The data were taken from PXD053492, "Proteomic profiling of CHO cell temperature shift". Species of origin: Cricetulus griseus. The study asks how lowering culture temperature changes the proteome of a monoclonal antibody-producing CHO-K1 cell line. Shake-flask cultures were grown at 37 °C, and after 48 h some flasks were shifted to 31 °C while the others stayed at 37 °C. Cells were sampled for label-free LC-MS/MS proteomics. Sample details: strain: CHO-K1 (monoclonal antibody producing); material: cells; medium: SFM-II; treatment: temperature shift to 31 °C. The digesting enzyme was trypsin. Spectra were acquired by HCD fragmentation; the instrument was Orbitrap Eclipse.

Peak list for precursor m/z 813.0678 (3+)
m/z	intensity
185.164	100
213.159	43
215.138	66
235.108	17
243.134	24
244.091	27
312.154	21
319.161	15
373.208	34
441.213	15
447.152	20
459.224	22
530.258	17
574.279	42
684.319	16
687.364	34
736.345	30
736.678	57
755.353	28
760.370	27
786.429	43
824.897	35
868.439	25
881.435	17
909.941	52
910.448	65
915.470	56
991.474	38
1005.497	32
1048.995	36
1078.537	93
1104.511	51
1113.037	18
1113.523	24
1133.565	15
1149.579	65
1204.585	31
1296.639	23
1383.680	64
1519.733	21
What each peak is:
- 185.164: a2
- 213.159: b2
- 244.091: int(QD)
- 319.161: y3
- 684.319: y6
- 755.353: y7
- 760.370: y14^2+
- 824.897: y15^2+
- 868.439: y8
- 881.435: y16^2+
- 909.941: y17^2+
- 910.448: y17^2+ M+1
- 991.474: y18^2+
- 1005.497: b9
- 1048.995: y19^2+
- 1104.511: y20-17^2+
- 1113.037: y20^2+
- 1133.565: y10
- 1204.585: y11
- 1519.733: y14
Matches:
1. LVQDYGLESEVAQHLATTYGDK (prob. 99%)
Modified residues: none
Molecular formula: C107H165N27O38
Error: +0.3 ppm
Intensity explained: 47%
Backbone bonds with an ion: 14 of 21
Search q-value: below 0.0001
Taxon: Cricetulus griseus
Observed mass: 2436.182 Da
Probable co-eluting peptide: EISFAYEVLSNPEK [z=2] - b2 243.134, y3 373.208, y5 574.279, y6 687.364, y7 786.429, y8 915.470, y9 1078.537, y10 1149.579, y11 1296.639, y12 1383.680